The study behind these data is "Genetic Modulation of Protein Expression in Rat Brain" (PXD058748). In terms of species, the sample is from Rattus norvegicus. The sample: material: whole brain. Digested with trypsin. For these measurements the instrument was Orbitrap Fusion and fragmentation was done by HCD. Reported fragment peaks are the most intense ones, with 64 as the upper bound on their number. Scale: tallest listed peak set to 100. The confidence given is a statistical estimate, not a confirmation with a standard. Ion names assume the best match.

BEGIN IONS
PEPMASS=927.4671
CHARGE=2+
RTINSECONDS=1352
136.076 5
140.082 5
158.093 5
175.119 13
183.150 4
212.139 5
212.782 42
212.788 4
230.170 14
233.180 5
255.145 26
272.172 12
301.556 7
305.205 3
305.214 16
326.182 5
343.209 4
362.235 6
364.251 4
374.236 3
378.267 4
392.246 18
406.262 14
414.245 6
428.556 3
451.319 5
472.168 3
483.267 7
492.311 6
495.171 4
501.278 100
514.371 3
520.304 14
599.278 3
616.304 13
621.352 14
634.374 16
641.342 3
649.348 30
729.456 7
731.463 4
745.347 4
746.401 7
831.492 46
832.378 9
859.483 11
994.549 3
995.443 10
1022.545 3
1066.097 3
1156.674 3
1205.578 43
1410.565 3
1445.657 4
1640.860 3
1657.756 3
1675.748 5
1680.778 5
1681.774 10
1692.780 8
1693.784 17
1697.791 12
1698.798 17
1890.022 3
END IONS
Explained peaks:
175.119  y(1) +R
272.172  y(2) +P
343.209  y(3) +A
414.245  y(4) +A
501.278  y(5) +S
616.304  y(6) +D
745.347  y(7) +E
832.378  y(8) +S
995.443  y(9) +Y
1205.578  y(11) +PI
392.246  b(1) +(tmtpro)-S
520.304  b(2) +Q
649.348  b(3) +E
746.401  b(4) +P
859.483  b(5) +I
1022.545  b(6) +Y
158.093  y(1)-NH3
255.145  y(2)-NH3
326.182  y(3)-NH3
483.267  y(5)-H2O
599.278  y(6)-NH3
1445.657  y(13)-NH3
364.251  a(1)
492.311  a(2)
621.352  a(3)
831.492  a(5)
994.549  a(6)
495.171  internal YSED
136.076  immonium Y
305.214  tag ion
Sequences that fit:
#1 (tmtpro)-SQEPIYSEDSAAPR: near certain
Mods: a TMTpro tag on the N-terminus | Molecular formula: C73[13C]7H125N19[15N]2O29 | Calculated monoisotopic mass: 1852.9128 Da | Backbone bonds with an ion: 13 of 13 | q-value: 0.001 | Organism: Rattus norvegicus | Measured neutral mass: 1852.920 Da